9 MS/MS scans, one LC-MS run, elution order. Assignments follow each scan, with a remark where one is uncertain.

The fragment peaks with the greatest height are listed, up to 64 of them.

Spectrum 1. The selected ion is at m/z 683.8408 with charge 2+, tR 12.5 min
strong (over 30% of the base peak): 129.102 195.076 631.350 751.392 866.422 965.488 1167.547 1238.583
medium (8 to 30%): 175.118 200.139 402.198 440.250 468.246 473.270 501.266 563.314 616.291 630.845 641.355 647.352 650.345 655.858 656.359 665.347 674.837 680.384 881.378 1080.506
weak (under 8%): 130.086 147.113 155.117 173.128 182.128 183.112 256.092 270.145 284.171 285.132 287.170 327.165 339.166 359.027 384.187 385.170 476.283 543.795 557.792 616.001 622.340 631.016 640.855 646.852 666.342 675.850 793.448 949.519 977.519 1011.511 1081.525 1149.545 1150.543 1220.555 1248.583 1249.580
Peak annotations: 175.118 y1+ +R | 476.283 y4+ +STL | 563.314 y5+ +S | 650.345 y6+ +S | 751.392 y7+ +T | 866.422 y8+ +D | 965.488 y9+ +V | 1080.506 y10+ +D | 1167.547 y11+ +S | 1238.583 y12+ +A | 200.139 b2+ +KA | 287.170 b3+ +S | 402.198 b4+ +D | 501.266 b5+ +V | 616.291 b6+ +D | 1149.545 y11-H2O+ | 182.128 b2-H2O+ | 183.112 b2-NH3+ | 270.145 b3-NH3+ | 384.187 b4-H2O+ | 385.170 b4-NH3+ | 473.270 a5+ | 674.837 precursor-H2O++ | 1150.543 y11-H2O+ iso1
Likeliest peptide: KASDVDTSSSTLR
ID confidence: very strong
Modified residues: none
Molecular formula: C54H95N17O24
Mass error: -4.8 ppm
Protein's organism: Homo sapiens
Observed mass: 1365.667 Da

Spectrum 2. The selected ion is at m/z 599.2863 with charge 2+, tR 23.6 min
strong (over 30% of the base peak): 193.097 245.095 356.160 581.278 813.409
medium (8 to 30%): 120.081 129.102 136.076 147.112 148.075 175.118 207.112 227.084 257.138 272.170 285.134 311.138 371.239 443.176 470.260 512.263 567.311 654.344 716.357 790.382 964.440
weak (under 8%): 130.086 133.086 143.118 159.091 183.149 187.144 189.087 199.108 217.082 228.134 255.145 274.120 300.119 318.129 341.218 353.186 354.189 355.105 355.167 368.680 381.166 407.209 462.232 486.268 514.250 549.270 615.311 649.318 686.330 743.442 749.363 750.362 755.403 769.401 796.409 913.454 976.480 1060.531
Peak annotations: 147.112 y1+ +K | 462.232 y3+ +WE | 549.270 y4+ +S | 686.330 y5+ +H | 913.454 y7+ +NI | 1060.531 y8+ +F | 285.134 b2+ +HF | 512.263 b4+ +NI | 649.318 b5+ +H | 368.680 b6++ +S | 129.102 y1-H2O+ | 130.086 y1-NH3+ | 381.166 b3-H2O+ | 257.138 a2+ | 120.081 imm F | 159.091 imm W
Likeliest peptide: HFNIHSWEK
ID confidence: moderate
Observed mass: 1196.558 Da

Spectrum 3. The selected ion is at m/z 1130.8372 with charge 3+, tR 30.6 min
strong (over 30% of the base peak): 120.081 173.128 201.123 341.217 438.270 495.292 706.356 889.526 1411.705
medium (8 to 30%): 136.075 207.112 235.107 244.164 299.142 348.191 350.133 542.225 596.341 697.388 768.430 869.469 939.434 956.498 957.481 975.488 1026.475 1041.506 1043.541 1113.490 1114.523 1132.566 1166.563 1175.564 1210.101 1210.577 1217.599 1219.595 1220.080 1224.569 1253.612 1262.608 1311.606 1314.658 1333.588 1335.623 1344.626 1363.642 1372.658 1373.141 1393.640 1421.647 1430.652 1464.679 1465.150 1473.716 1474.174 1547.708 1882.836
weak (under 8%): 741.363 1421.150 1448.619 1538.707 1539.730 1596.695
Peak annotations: 244.164 y2+ +PK | 341.217 y3+ +P | 438.270 y4+ +P | 495.292 y5+ +G | 596.341 y6+ +T | 697.388 y7+ +T | 768.430 y8+ +A | 869.469 y9+ +T | 956.498 y10+ +S | 1043.541 y11+ +S | 1217.599 y13+ +SS | 1314.658 y14+ +P | 1411.705 y15+ +P | 706.356 y15++ | 1224.569 y24++ | 1311.606 y26++ +SS | 1421.647 y28++ +GY | 201.123 b2+ +TV | 348.191 b3+ +F | 1448.619 b28++ | 741.363 y16-NH3++ | 1175.564 y24-H3PO4++ | 1262.608 y26-H3PO4++ | 1372.658 y28-H3PO4++ | 173.128 a2+ | 207.112 internal FS-CO | 235.107 internal FS | 120.081 imm F | 136.075 imm Y
Likeliest peptide: TVFSNGYSSPS[Phospho]MRPDVSSPPSSSSTATTGPPPK
ID confidence: very weak
Could also be: TVFSNGYSSPSMRPDVSS[Phospho]PPSSSSTATTGPPPK (very weak); TVFSNGYSSPSMRPDVS[Phospho]SPPSSSSTATTGPPPK (very weak); TVFSNGYSS[Phospho]PSMRPDVSSPPSSSSTATTGPPPK (very weak)
Protein's organism: Homo sapiens
Observed mass: 3389.490 Da

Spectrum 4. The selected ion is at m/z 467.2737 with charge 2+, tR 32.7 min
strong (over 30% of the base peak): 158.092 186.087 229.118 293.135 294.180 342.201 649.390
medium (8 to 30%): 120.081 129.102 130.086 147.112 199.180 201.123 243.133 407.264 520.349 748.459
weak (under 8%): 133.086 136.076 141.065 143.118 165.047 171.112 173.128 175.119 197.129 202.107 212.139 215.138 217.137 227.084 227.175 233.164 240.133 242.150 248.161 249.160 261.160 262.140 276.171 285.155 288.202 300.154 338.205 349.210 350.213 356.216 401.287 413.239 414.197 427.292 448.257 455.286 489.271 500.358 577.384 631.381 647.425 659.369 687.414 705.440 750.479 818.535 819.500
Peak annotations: 147.112 y1+ +K | 294.180 y2+ +F | 407.264 y3+ +I | 520.349 y4+ +I | 649.390 y5+ +E | 748.459 y6+ +V | 819.500 y7+ +A | 186.087 b2+ +[Carbamidomethyl]-GA | 285.155 b3+ +V | 414.197 b4+ +E | 129.102 y1-H2O+ | 130.086 y1-NH3+ | 276.171 y2-H2O+ | 631.381 y5-H2O+ | 158.092 a2+ | 143.118 internal AV-CO | 171.112 internal AV | 199.180 internal II-CO | 201.123 internal VE-CO | 215.138 internal EI-CO | 227.175 internal II | 229.118 internal VE | 233.164 internal IF-CO | 243.133 internal EI | 261.160 internal IF | 300.154 internal AVE | 338.205 internal EII-H2O | 342.201 internal VEI | 356.216 internal EII | 413.239 internal AVEI | 455.286 internal VEII | 120.081 imm F
Likeliest peptide: [Carbamidomethyl]-GAVEIIFK
ID confidence: strong
Modified residues: carbamidomethylation on the N-terminus
Molecular formula: C44H72N10O12
Mass error: -0.3 ppm
Protein's organism: Homo sapiens
Observed mass: 932.533 Da

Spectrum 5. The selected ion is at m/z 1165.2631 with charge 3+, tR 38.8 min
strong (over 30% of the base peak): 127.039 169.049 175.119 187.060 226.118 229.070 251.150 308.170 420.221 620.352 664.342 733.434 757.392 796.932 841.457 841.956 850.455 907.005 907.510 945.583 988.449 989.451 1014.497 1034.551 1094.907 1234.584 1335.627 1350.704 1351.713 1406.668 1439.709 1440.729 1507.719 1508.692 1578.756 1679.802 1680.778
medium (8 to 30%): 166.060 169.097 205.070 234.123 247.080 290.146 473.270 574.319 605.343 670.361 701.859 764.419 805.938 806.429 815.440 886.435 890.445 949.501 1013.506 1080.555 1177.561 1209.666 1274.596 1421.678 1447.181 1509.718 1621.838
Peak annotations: 175.119 y1+ +R | 420.221 y4+ +SSA | 670.361 y6+ +HL | 757.392 y7+ +S | 886.435 y8+ +E | 1014.497 y9+ +Q | 1177.561 y10+ +Y | 1234.584 y11+ +G | 1335.627 y12+ +T | 1406.668 y13+ +A | 1507.719 y14+ +T | 1578.756 y15+ +A | 1679.802 y16+ +T | 251.150 b2+ +LH | 308.170 b3+ +G | 620.352 b6+ +LQA | 733.434 b7+ +I | 945.583 b9+ +LV | 764.419 b15++ | 850.455 b17++ +TA | 907.005 b18++ +I | 805.938 b16-H2O++ | 806.429 b16-NH3++ | 841.457 b17-H2O++ | 841.956 b17-NH3++ | 1034.551 b21-H2O++ | 907.510 b18++ iso1
Likeliest peptide: LHGLQAILVHEASGTTAITATATGYQESHLSSAR picked at isotope +2
ID confidence: very strong
Modified residues: none
Molecular formula: C150H243N45O51
Protein's organism: Homo sapiens
Observed mass: 3492.767 Da (M+2 peak)

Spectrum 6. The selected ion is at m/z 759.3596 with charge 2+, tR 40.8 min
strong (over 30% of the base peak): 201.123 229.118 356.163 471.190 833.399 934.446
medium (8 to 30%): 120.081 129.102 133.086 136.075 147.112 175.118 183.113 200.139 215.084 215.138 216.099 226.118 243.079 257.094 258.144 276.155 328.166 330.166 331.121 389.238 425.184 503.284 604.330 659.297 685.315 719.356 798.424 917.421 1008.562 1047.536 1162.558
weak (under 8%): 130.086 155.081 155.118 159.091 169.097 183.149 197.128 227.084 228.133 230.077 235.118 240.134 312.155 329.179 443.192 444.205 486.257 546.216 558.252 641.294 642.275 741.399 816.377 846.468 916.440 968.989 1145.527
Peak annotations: 147.112 y1+ +K | 276.155 y2+ +E | 389.238 y3+ +L | 503.284 y4+ +N | 604.330 y5+ +T | 719.356 y6+ +D | 833.399 y7+ +N | 934.446 y8+ +T | 1047.536 y9+ +I | 1162.558 y10+ +D | 243.079 b2+ +C[Pyro-carbamidomethyl]V | 356.163 b3+ +I | 471.190 b4+ +D | 685.315 b6+ +IT | 129.102 y1-H2O+ | 130.086 y1-NH3+ | 258.144 y2-H2O+ | 486.257 y4-NH3+ | 816.377 y7-NH3+ | 916.440 y8-H2O+ | 917.421 y8-NH3+ | 1145.527 y10-NH3+ | 215.084 a2+ | 328.166 a3+ | 443.192 a4+ | 197.128 internal IT-H2O | 200.139 internal NL-CO | 201.123 internal ID-CO | 215.138 internal IT | 216.099 internal TN | 228.133 internal NL | 229.118 internal ID | 230.077 internal ND | 312.155 internal DIT-H2O | 329.179 internal ITN | 330.166 internal DIT | 331.121 internal TND | 444.205 internal DITN
Likeliest peptide: C[Pyro-carbamidomethyl]VIDITNDTNLEK
ID confidence: moderate
Observed mass: 1516.705 Da

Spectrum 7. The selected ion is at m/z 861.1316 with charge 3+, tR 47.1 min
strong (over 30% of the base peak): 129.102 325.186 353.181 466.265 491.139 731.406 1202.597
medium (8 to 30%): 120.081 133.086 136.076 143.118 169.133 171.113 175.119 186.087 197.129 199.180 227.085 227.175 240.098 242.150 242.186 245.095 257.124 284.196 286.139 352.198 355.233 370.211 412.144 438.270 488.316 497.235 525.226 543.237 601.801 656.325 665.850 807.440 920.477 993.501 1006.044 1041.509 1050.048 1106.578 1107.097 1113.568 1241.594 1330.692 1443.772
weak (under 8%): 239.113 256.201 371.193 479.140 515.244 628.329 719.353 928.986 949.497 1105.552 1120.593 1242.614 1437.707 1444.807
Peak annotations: 175.119 y1+ +R | 488.316 y4+ +ISL | 731.406 y7+ +GGE | 1105.552 y9+ +WM[Carbamidomethyl] | 1202.597 y10+ +P | 601.801 y10++ | 1330.692 y11+ +K | 665.850 y11++ | 1443.772 y12+ +I | 807.440 y14++ +GI | 928.986 y16++ +QD | 993.501 y17++ +E | 1050.048 y18++ +L | 1106.578 y19++ +L | 186.087 b2+ +QG | 257.124 b3+ +A | 370.211 b4+ +L | 920.477 y16-NH3++ | 239.113 b3-H2O+ | 240.098 b3-NH3+ | 352.198 b4-H2O+ | 353.181 b4-NH3+ | 466.265 b5-NH3+ | 1120.593 b11-H2O+ | 143.118 internal GI-CO | 171.113 internal GI | 199.180 internal LL-CO | 227.175 internal LL | 242.150 internal GAL | 242.186 internal IK | 284.196 internal GII | 286.139 internal DGI | 355.233 internal GALL | 371.193 internal LEQ
Likeliest peptide: QGALLLEQDGIIKPWM[Carbamidomethyl]GGEISLR
ID confidence: moderate
Could also be: QGALLLEQDGIIKPWMGGE[Carbamidomethyl]ISLR (very weak)
Observed mass: 2580.373 Da

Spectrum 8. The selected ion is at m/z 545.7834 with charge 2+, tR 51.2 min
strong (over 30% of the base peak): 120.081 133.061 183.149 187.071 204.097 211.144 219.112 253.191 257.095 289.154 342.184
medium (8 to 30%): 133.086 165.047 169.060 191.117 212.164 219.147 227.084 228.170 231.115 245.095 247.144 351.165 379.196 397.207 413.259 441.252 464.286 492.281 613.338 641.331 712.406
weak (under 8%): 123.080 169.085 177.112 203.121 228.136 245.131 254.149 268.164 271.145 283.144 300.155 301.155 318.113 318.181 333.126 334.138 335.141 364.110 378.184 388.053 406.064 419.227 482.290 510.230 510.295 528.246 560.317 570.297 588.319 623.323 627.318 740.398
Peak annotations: 133.061 y1+ +N | 204.097 y2+ +A | 351.165 y3+ +F | 187.071 b2+ +EG | 300.155 b3+ +L | 397.207 b4+ +P | 510.295 b5+ +L | 641.331 b6+ +M | 740.398 b7+ +V | 334.138 y3-NH3+ | 169.060 b2-H2O+ | 379.196 b4-H2O+ | 492.281 b5-H2O+ | 623.323 b6-H2O+ | 613.338 a6+ | 712.406 a7+ | 268.164 internal GLP | 318.181 internal VFA | 342.184 internal PLM | 378.184 internal MVF | 441.252 internal PLMV | 588.319 internal PLMVF | 120.081 imm F
Likeliest peptide: EGLPLMVFAN
ID confidence: very strong
Modified residues: none
Molecular formula: C50H79N11O14S
Mass error: -0.6 ppm
Protein's organism: Homo sapiens
Observed mass: 1089.552 Da

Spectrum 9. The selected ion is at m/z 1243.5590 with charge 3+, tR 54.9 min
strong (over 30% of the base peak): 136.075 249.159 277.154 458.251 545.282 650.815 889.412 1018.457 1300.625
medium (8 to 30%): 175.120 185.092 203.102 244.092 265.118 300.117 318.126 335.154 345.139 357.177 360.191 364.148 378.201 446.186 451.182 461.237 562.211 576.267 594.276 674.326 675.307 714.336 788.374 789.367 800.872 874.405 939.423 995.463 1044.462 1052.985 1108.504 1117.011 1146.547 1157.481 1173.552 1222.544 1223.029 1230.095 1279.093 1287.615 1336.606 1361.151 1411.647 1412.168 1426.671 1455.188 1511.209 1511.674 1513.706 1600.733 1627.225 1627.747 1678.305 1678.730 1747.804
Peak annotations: 175.120 y1+ +R | 458.251 y3+ +PW | 545.282 y4+ +S | 674.326 y5+ +E | 788.374 y6+ +N | 889.412 y7+ +T | 1018.457 y8+ +E | 1146.547 y9+ +K | 1300.625 y11+ +PG | 650.815 y11++ | 1044.462 y18++ | 1222.544 y21++ +LQD | 1279.093 y22++ +I | 1336.606 y23++ +D | 277.154 b2+ +LY | 378.201 b3+ +T | 594.276 b5+ +TD | 1426.671 y13-H3PO4+ | 1513.706 y14-H3PO4+ | 1600.733 y15-H3PO4+ | 800.872 y15-H3PO4++ | 1747.804 y16-H3PO4+ | 874.405 y16-H3PO4++ | 995.463 y18-H3PO4++ | 1052.985 y19-H3PO4++ | 1117.011 y20-H3PO4++ | 1157.481 y20-NH3++ | 1173.552 y21-H3PO4++ | 1230.095 y22-H3PO4++ | 1287.615 y23-H3PO4++ | 1361.151 y24-H3PO4++ | 1455.188 y26-H3PO4++ | 360.191 b3-H2O+ | 461.237 b4-H2O+ | 576.267 b5-H2O+ | 1411.647 b25-H2O++ | 1627.225 b29-H2O++ | 249.159 a2+ | 185.092 internal SP | 203.102 internal TT | 244.092 internal DQ | 265.118 internal YT | 345.139 internal TDQ | 357.177 internal LQD | 364.148 internal TFD | 446.186 internal TTDQ | 451.182 internal STFD | 136.075 imm Y
Likeliest peptide: LYTTDQSTFDILQDLEFSSGS[Phospho]PGKETNESPWR
ID confidence: strong
Modified residues: phosphorylation on S21
Molecular formula: C160H239N40O61P
Mass error: -0.4 ppm
Protein's organism: Homo sapiens
Observed mass: 3727.655 Da

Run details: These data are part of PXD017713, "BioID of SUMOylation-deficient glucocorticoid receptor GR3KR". organism=Homo sapiens. BioID proximity labelling was used to assess how SUMOylation of the glucocorticoid receptor affects its protein-protein interactions. HEK293 Flp-In T-REx cells expressing a BirA*-fused SUMOylation-deficient GR mutant (K277,293,703R) were treated with dexamethasone or ethanol vehicle together with biotin, in triplicate. For digestion, trypsin was used. Spectra were acquired by HCD fragmentation; the instrument was LTQ Orbitrap Elite.